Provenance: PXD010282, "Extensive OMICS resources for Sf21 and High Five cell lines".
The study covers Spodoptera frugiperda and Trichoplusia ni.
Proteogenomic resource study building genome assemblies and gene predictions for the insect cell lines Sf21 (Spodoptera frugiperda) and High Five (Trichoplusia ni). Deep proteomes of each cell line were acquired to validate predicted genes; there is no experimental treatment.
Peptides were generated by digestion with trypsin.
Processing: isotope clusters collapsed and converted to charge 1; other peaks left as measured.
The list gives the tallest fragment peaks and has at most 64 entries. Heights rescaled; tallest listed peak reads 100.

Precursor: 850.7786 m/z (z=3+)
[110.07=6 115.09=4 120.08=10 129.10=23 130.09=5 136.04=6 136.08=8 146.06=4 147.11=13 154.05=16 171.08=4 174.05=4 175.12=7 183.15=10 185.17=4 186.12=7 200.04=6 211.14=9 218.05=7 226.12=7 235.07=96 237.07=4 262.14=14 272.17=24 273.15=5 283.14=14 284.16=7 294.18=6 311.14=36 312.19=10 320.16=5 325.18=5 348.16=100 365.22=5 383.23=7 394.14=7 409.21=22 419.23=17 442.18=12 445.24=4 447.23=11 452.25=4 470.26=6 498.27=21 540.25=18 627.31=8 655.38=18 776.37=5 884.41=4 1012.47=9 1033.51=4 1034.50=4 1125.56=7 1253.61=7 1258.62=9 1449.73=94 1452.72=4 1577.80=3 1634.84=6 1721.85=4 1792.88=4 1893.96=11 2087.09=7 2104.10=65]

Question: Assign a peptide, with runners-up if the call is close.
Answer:
* SM(+15.99)LVPLTASGKPVQIQQEEPEPR | high, 99%

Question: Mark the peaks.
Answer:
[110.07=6 [?] 115.09=4 [?] 120.08=10 [?] 129.10=23 [?] 130.09=5 [?] 136.04=6 [?] 136.08=8 [?] 146.06=4 [?] 147.11=13 [?] 154.05=16 [?] 171.08=4 [b2-CH4SO] 174.05=4 [?] 175.12=7 [y1] 183.15=10 [PL-CO internal] 185.17=4 [?] 186.12=7 [GK internal] 200.04=6 [?] 211.14=9 [PL internal] 218.05=7 [?] 226.12=7 [?] 235.07=96 [b2] 237.07=4 [?] 262.14=14 [?] 272.17=24 [y2] 273.15=5 [?] 283.14=14 [?] 284.16=7 [b3-CH4SO] 294.18=6 [PLT-H2O internal] 311.14=36 [?] 312.19=10 [PLT internal] 320.16=5 [a3] 325.18=5 [PVQ internal] 348.16=100 [b3] 365.22=5 [?] 383.23=7 [b4-CH4SO] 394.14=7 [?] 409.21=22 [?] 419.23=17 [a4] 442.18=12 [?] 445.24=4 [?] 447.23=11 [b4] 452.25=4 [?] 470.26=6 [PLTAS internal] 498.27=21 [y4] 540.25=18 [?] 627.31=8 [y5] 655.38=18 [?] 776.37=5 [?] 884.41=4 [y7] 1012.47=9 [y8] 1033.51=4 [?] 1034.50=4 [?] 1125.56=7 [y9] 1253.61=7 [y10] 1258.62=9 [?] 1449.73=94 [y12] 1452.72=4 [?] 1577.80=3 [?] 1634.84=6 [y14] 1721.85=4 [?] 1792.88=4 [?] 1893.96=11 [y17] 2087.09=7 [y19-NH3] 2104.10=65 [y19]]

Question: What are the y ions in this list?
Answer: y1, y2, y4, y5, y7, y8, y9, y10, y12, y14, y17 and y19.

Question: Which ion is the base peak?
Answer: Peak m/z 348.16 -> b3: the first 3 residues (SML), charge 1+.